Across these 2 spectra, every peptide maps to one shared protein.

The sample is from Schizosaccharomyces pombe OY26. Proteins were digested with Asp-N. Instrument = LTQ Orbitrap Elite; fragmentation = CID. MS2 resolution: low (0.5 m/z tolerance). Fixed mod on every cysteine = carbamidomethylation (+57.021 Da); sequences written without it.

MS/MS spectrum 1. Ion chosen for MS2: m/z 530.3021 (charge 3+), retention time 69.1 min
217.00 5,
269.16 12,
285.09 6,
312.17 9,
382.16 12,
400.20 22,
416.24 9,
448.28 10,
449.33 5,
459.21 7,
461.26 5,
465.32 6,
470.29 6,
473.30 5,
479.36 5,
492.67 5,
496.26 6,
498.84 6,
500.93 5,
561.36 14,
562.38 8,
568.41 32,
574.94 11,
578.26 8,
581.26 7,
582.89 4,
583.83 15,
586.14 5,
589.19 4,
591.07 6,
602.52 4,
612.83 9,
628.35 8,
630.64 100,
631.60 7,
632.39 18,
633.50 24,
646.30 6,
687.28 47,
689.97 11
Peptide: DTLPRTSSVAIISTK - 0.99
Marked peaks:
b2 217.00
b3-H2O 312.17
y4 448.28
b9++ 479.36
y5 561.36
b12++ 628.35
y12++ 630.64
y6 632.39
y13++ 687.28

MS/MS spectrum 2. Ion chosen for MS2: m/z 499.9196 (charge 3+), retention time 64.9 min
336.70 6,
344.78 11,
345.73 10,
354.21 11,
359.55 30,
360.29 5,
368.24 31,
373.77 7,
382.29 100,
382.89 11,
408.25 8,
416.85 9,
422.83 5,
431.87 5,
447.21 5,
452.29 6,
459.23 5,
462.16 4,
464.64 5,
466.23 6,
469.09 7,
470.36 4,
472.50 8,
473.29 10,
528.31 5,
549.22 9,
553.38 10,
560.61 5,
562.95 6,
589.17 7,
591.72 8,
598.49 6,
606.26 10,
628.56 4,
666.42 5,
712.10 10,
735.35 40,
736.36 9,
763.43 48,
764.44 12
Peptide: DRYNGEPLIHVQG - 0.99
Marked peaks:
b6++ 368.24
y7++ 382.29
b7++ 416.85
b8++ 473.29
b4 549.22
y5 553.38
b10++ 598.49
b5 606.26
y6 666.42
b12++ 712.10
b6 735.35
b6 13C 736.36
y7 763.43
y7 13C 764.44

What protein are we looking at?
Protein arg11, mitochondrial (arg11, P31318).

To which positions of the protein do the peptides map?
DTLPRTSSVAIISTK (312-326), DRYNGEPLIHVQG (809-821).

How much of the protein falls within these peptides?
The protein has 885 residues and they cover 28 of them (3%).